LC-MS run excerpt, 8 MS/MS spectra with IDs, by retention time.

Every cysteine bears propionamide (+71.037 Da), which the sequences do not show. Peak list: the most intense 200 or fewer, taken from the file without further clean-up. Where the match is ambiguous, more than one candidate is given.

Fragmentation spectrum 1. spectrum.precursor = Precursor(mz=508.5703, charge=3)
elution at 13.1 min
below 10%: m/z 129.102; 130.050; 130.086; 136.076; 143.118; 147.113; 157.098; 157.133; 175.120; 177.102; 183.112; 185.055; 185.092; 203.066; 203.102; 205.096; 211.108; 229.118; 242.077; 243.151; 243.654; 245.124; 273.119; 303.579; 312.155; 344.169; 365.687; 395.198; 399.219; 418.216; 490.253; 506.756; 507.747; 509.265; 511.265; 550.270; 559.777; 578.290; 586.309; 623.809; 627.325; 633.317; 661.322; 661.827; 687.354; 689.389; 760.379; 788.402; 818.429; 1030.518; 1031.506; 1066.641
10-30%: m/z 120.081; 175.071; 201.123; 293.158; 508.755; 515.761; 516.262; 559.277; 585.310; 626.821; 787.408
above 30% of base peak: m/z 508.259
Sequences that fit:
1) DSGFSPDEGDNKKK, 0.90
Formula: C63H98N18O26; Theoretical neutral mass: 1522.6900 Da; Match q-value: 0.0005; Stretches of unproven order: D1-S2, G3-F4, P6-D7, G9-K13
Assignments: 147.11 (y1), 689.39 (y6), 818.43 (y7), 1030.52 (y9), 515.76 (y9²⁺), 559.28 (y10²⁺), 661.32 (y12²⁺), 203.07 (b2), 129.10 (y1-H2O), 130.09 (y1-NH3), 506.76 (y9-H2O²⁺), 550.27 (y10-H2O²⁺), 623.81 (y11-H2O²⁺), 185.06 (b2-H2O), 242.08 (b3-H2O), 175.07 (a2), 120.08 (imm. F), 516.26 (y9²⁺ 13C), 559.78 (y10²⁺ 13C), 661.83 (y12²⁺ 13C)

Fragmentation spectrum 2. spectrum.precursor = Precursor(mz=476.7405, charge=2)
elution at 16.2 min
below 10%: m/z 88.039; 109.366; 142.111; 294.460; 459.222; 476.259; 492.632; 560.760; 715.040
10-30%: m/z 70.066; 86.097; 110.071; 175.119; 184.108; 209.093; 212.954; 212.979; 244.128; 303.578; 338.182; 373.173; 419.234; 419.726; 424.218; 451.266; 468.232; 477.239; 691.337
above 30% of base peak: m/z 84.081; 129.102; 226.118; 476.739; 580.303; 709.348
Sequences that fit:
1) DKEELYR, 0.99
Formula: C41H65N11O15; Theoretical neutral mass: 951.4662 Da; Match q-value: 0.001; Stretches of unproven order: none
Assignments: 175.12 (y1), 338.18 (y2), 451.27 (y3), 580.30 (y4), 709.35 (y5), 419.23 (y6²⁺), 244.13 (b2), 373.17 (b3), 691.34 (y5-H2O), 226.12 (b2-H2O), 88.04 (a1), 468.23 (precursor-NH3²⁺), 476.74 (precursor²⁺), 84.08 (imm. K-NH3), 86.10 (imm. L/I), 477.24 (precursor²⁺ 13C)

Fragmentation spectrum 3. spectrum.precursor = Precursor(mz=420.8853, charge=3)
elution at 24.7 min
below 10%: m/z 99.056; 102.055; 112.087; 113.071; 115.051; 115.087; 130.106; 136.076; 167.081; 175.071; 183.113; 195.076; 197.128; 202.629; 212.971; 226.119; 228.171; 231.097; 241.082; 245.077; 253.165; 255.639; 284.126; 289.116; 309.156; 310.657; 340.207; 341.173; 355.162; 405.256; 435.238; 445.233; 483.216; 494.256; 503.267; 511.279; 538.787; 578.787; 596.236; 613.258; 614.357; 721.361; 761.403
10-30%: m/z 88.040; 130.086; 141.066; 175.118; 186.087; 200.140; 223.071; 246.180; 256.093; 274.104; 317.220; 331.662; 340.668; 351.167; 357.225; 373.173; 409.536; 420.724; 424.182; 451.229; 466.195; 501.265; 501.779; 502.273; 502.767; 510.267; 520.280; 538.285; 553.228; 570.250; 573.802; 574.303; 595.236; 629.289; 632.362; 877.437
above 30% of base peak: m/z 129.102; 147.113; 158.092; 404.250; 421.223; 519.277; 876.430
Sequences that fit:
1) NAAKDEIDSAVK, 0.99
Formula: C52H89N15O21; Theoretical neutral mass: 1259.6357 Da; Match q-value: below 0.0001; Stretches of unproven order: none
Assignments: 147.11 (y1), 246.18 (y2), 317.22 (y3), 404.25 (y4), 202.63 (y4²⁺), 519.28 (y5), 632.36 (y6), 761.40 (y7), 876.43 (y8), 502.77 (y9²⁺), 538.29 (y10²⁺), 573.80 (y11²⁺), 186.09 (b2), 629.29 (b6), 129.10 (y1-H2O), 130.09 (y1-NH3), 228.17 (y2-H2O), 501.27 (y5-H2O), 614.36 (y6-H2O), 494.26 (y9-NH3²⁺), 483.22 (b5-NH3), 158.09 (a2), 200.14 (internal AK), 245.08 (internal DE), 256.09 (internal DSA-H2O), 274.10 (internal DSA), 355.16 (internal KDE-H2O), 373.17 (internal KDE), 88.04 (imm. D), 102.06 (imm. E), 130.11 (y1-H2O 13C), 405.26 (y4 13C), 503.27 (y9²⁺ 13C), 520.28 (y5 13C), 538.79 (y10²⁺ 13C), 574.30 (y11²⁺ 13C), 877.44 (y8 13C)

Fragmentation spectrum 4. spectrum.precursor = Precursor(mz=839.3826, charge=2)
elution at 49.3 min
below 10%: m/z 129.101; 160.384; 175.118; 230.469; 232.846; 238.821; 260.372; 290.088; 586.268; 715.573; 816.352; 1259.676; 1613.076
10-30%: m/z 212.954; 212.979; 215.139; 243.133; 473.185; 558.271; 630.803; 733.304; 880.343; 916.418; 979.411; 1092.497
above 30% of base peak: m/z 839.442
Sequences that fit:
1) LEDDILVM[Oxidation]DDQNNK, 0.90
Formula: C68H112N18O29S; Theoretical neutral mass: 1676.7563 Da; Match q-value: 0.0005; Stretches of unproven order: L1-E2, D9-K14
Assignments: 733.30 (y6), 880.34 (y7), 979.41 (y8), 1092.50 (y9), 243.13 (b2), 473.19 (b4), 586.27 (b5), 129.10 (y1-H2O), 215.14 (a2), 558.27 (a5)

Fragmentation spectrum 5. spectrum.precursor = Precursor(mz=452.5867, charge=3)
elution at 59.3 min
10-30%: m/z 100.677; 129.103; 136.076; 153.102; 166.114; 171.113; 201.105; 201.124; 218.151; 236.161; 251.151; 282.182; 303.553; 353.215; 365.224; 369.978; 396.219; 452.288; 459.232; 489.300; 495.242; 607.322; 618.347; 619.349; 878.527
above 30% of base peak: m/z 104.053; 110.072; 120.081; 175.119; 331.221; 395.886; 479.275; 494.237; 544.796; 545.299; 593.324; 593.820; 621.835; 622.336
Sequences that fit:
1) LGPMLDVLADRR, 0.99
Formula: C58H102N18O17S; Theoretical neutral mass: 1354.7391 Da; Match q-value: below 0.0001; Stretches of unproven order: L5-D6, V7-D10
Assignments: 175.12 (y1), 331.22 (y2), 166.11 (y2²⁺), 365.22 (y6²⁺), 479.28 (y8²⁺), 544.80 (y9²⁺), 593.32 (y10²⁺), 395.89 (y10³⁺), 621.84 (y11²⁺), 171.11 (b2), 153.10 (b2-H2O), 104.05 (imm. M), 396.22 (y10³⁺ 13C), 545.30 (y9²⁺ 13C), 593.82 (y10²⁺ 13C), 622.34 (y11²⁺ 13C)

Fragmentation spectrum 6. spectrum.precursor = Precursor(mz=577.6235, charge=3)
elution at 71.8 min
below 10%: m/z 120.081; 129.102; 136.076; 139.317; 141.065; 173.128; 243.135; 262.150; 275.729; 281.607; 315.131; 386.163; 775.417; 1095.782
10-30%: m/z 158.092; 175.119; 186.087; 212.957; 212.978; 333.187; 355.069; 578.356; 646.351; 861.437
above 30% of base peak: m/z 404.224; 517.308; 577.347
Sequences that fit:
1) NAEALEELSQELAASR, 0.99
Formula: C71H119N21O29; Theoretical neutral mass: 1729.8483 Da; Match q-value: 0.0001; Stretches of unproven order: N1-A2, L5-L8, S9-Q10
Assignments: 175.12 (y1), 262.15 (y2), 333.19 (y3), 404.22 (y4), 517.31 (y5), 646.35 (y6), 861.44 (y8), 186.09 (b2), 315.13 (b3), 386.16 (b4), 158.09 (a2), 243.14 (internal LE)

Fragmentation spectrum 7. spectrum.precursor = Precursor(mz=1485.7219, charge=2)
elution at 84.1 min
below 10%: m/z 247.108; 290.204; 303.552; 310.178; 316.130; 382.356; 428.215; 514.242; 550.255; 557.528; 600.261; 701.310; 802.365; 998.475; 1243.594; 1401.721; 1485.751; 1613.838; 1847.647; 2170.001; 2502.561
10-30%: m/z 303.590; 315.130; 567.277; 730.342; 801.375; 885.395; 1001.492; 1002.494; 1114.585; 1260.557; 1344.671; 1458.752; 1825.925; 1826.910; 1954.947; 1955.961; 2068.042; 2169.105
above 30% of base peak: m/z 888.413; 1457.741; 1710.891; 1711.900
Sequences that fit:
1) AQDLGDTTTLEDPGVITEILSAYQEYK, 0.99
Formula: C130H204N30O49; Theoretical neutral mass: 2969.4393 Da; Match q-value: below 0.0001; Stretches of unproven order: A1-D3, G14-V15, T17-E18, Q24-E25, Y26-K27
Assignments: 310.18 (y2), 567.28 (y4), 730.34 (y5), 801.38 (y6), 888.41 (y7), 1001.49 (y8), 1114.59 (y9), 1344.67 (y11), 1457.74 (y12), 1613.84 (y14), 1710.89 (y15), 1825.93 (y16), 1954.95 (y17), 2068.04 (y18), 2169.11 (y19), 1243.59 (y22²⁺), 315.13 (b3), 428.22 (b4), 600.26 (b6), 701.31 (b7), 802.37 (b8), 1260.56 (b12), 550.26 (y4-NH3), 885.40 (b9-H2O), 998.48 (b10-H2O), 316.13 (b3 13C), 1002.49 (y8 13C), 1458.75 (y12 13C), 1711.90 (y15 13C), 1955.96 (y17 13C)

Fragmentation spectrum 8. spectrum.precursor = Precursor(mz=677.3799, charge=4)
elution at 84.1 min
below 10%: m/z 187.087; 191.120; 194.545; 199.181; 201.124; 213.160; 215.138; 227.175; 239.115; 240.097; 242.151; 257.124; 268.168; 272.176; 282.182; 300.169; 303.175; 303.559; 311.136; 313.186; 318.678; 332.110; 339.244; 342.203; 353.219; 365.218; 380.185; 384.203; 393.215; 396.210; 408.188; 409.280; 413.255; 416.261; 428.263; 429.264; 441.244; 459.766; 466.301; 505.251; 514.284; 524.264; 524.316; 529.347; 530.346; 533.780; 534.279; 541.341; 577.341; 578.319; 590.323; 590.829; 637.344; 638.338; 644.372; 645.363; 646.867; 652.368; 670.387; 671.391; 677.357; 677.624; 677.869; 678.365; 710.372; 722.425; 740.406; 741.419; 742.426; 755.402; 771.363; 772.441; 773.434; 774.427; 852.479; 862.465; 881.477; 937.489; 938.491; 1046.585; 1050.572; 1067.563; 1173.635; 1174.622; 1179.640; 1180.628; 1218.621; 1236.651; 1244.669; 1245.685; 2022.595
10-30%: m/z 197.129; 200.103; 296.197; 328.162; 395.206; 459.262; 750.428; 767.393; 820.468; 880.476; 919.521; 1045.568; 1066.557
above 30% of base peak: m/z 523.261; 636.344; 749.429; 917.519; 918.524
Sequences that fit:
1) GIPVVIDADGLWLIAQQPALIQGYR, 0.99
Formula: C126H200N32O34; Theoretical neutral mass: 2705.4905 Da; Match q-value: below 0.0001; Stretches of unproven order: G1-P3, I6-D9, G23-R25
Assignments: 395.21 (y3), 523.26 (y4), 636.34 (y5), 318.68 (y5²⁺), 749.43 (y6), 820.47 (y7), 917.52 (y8), 459.26 (y8²⁺), 1045.57 (y9), 1173.64 (y10), 1244.67 (y11), 268.17 (b3), 466.30 (b5), 880.48 (b9), 937.49 (b10), 1050.57 (b11), 1236.65 (b12), 505.25 (y4-H2O), 862.47 (b9-H2O), 852.48 (a9), 197.13 (internal PV), 199.18 (internal LI-CO), 200.10 (internal AQ), 213.16 (internal VI), 227.18 (internal LI), 242.15 (internal IQ), 257.12 (internal QQ), 272.18 (internal LW-CO), 282.18 (internal PAL), 296.20 (internal PVV), 300.17 (internal LW), 313.19 (internal IAQ), 328.16 (internal AQQ), 409.28 (internal IPVV), 413.26 (internal LWL), 441.24 (internal IAQQ), 396.21 (y3 13C), 459.77 (y8²⁺ 13C), 524.26 (y4 13C), 637.34 (y5 13C), 750.43 (y6 13C), 881.48 (b9 13C), 918.52 (y8 13C), 919.52 (y8 13C2), 938.49 (b10 13C)
Looks chimeric with: FSMVLPEVEAALAEIPGVR, 3+, precursor 676.70. Ions: 428.26 (y4), 541.34 (y5), 670.39 (y6), 741.42 (y7)

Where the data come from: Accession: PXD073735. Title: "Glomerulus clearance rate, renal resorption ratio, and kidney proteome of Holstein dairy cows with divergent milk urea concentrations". Sample: Bos taurus. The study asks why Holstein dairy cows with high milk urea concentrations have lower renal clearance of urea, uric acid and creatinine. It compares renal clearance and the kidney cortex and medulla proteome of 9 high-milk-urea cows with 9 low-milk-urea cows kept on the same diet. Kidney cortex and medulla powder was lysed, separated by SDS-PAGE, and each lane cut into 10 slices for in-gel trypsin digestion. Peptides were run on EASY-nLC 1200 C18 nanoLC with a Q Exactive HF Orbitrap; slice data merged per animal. Recorded for this sample: strain: German Holstein; material: kidney cortex and medulla; medium: total mixed ration, 15% crude protein. Enzymatic digestion was performed using trypsin. The data come from Q Exactive HF.